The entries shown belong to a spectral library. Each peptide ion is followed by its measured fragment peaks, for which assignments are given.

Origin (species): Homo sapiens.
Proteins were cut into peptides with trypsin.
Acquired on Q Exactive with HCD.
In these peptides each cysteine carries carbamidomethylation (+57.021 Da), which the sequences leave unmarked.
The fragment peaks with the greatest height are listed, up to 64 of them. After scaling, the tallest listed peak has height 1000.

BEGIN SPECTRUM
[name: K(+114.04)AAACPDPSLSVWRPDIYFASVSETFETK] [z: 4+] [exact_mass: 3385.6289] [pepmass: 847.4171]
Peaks
101.07:67
110.07:119
120.08:1000 imm. F
129.10:210 y1-H2O
130.09:123 y1-NH3
133.04:75 imm. C(cam)
136.08:498 imm. Y
142.06:107
147.11:250 y1
159.09:75 imm. W
159.11:98 int SV-CO
175.12:107
184.07:239
185.09:80 int PS
187.11:70 int SV
197.13:82
201.12:165 int SL
212.07:71
213.09:260 int PD
217.08:67 int SE
219.11:66 int FA
229.09:378
229.12:138 int DI
245.13:73
248.16:169 y2
260.20:272
288.13:84
300.16:67
316.13:119
358.21:77
359.19:72 y3-H2O
359.27:120
385.22:102 b3
427.16:88
456.26:110 b4
504.32:615
506.33:135
524.27:86 y4
577.37:112
588.28:84
616.29:316 b5
625.32:125 y5
648.37:185
678.42:192
683.36:107
701.37:126
718.39:196
754.36:109 y6
791.51:190
812.43:78
828.37:162 b7
829.45:375
830.43:323
841.40:470 y7
933.46:88 b16(2+)
940.46:99 y8
977.59:170
990.00:115 b17(2+)
1027.49:150 y9
1071.53:150 b18(2+)
1078.64:76
1098.53:85 y10
1131.56:70 y19(2+)
1249.70:172
END SPECTRUM
Match probability: 0.99

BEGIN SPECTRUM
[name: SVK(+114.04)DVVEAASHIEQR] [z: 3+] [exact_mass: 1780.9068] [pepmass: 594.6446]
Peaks
101.07:45 imm. Q
102.06:53 imm. E
110.07:412 imm. H
114.09:51
115.09:91
120.08:321
129.10:218
130.09:101
136.08:172
141.10:153
143.12:61
147.11:125
157.13:44
159.11:1000 a2
171.15:54
173.13:62
175.12:147 y1
187.11:236 b2
189.16:52
199.18:48
201.12:111 int VE-CO
215.10:118 int DV
217.86:81
217.87:52
223.16:49 int HI-CO
229.12:83 int VE
244.13:64
249.16:49
251.15:64 int HI
271.14:46
301.15:92
303.18:258 y2
314.17:46 int DVV
314.22:53
341.69:116 y5(2+)
355.07:48
357.07:74
358.17:90 int K(+114.04)D
385.20:84 y6(2+)
420.72:53 y7(2+)
429.25:134 b3
432.22:149 y3
456.24:114 y8(2+)
494.60:60
511.76:88 y9-H2O(2+)
513.60:109
513.94:126
520.76:83 y9(2+)
545.31:160 y4
556.31:49 int VK(+114.04)DV
556.96:58
570.30:179 y10(2+)
619.83:75 y11(2+)
677.34:153 y12(2+)
682.37:106 y5
741.39:53
769.40:173 y6
798.41:85 y13(2+)
798.92:105 y13(2+) M+1
840.44:111 y7
847.40:84
911.47:151 y8
1040.52:159 y9
1139.59:83 y10
END SPECTRUM
Match probability: 0.99

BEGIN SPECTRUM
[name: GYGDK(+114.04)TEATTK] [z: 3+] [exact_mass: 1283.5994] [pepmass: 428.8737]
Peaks
102.06:25 imm. E
115.05:61
119.05:15
127.05:33
129.10:179 y1-H2O
130.09:94 y1-NH3
136.08:792 imm. Y
141.10:58
147.11:160 y1
148.08:14
149.05:20
167.06:20
173.06:31 int GD
184.17:27
185.09:18 int TT-H2O
193.10:1000 a2
203.10:23 int TT
204.13:20
218.53:26
219.58:14
219.59:14
221.09:110 b2
226.12:16
230.15:46 y2-H2O
231.10:21 int TE
248.16:132 y2
256.13:15
261.16:18
278.11:18 b3
283.14:18
284.12:19 int TEA-H2O
301.15:31
302.14:16 int TEA
340.16:34
341.02:24
344.19:15 int K(+114.04)T
349.21:91 y3
358.17:53 int DK(+114.04)
359.03:172
385.27:90
389.72:33
397.18:21
402.24:45 y4-H2O
409.23:31
411.26:16
415.19:64 int GDK(+114.04)
418.23:74
420.25:166 y4
437.74:14 y7-H2O(2+)
446.74:41 y7(2+)
458.23:14
466.74:40
475.74:74
486.25:22
495.25:37 y8-H2O(2+)
498.23:15
504.26:30 y8(2+)
504.76:35 y8(2+) M+1
516.24:17 int GDK(+114.04)T
531.28:58 y5-H2O
532.77:21 y9(2+)
549.29:114 y5
632.33:35 y6-H2O
650.34:178 y6
END SPECTRUM
Match probability: 0.99